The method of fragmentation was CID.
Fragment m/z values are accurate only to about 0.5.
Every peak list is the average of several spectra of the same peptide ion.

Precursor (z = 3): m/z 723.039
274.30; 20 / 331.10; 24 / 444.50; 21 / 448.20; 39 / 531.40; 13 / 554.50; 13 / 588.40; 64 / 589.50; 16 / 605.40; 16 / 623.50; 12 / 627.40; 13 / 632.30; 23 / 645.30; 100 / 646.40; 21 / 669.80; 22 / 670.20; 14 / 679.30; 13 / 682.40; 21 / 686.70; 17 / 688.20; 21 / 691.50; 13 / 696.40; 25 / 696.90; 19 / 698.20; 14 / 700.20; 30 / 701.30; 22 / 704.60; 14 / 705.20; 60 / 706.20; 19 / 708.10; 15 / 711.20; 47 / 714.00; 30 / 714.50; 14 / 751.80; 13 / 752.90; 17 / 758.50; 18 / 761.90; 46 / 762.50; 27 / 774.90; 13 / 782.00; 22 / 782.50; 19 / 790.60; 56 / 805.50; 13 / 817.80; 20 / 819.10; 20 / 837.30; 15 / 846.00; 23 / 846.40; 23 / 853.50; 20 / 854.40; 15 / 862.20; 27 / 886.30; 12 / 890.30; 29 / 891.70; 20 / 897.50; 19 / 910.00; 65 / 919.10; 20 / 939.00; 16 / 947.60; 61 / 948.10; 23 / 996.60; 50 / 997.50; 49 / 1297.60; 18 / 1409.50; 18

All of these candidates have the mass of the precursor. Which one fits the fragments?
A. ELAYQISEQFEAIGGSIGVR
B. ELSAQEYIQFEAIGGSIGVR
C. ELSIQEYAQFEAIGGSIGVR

Result: A, ELAYQISEQFEAIGGSIGVR.

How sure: very strong, 99%
Peak identities: y2 = 274.30, y3 = 331.10, y5 = 531.40, y6 = 588.40, y6 M+1 = 589.50, b10 2+ or b5 = 605.40, y7-H2O = 627.40, y7 = 645.30, y7 M+1 = 646.40, b11 2+ = 669.80, b12-H2O 2+ = 696.40, b12 2+ = 705.20, b13-H2O 2+ = 752.90, y8 = 758.50, b13 2+ = 761.90, y15 2+ = 782.00, b14 2+ = 790.60, b7 = 805.50, b15 2+ = 819.10, y16 2+ = 846.40, b16-H2O 2+ = 853.50, b17-H2O 2+ = 910.00, b18 2+ = 947.60, b19 2+ = 996.60, b12 = 1409.50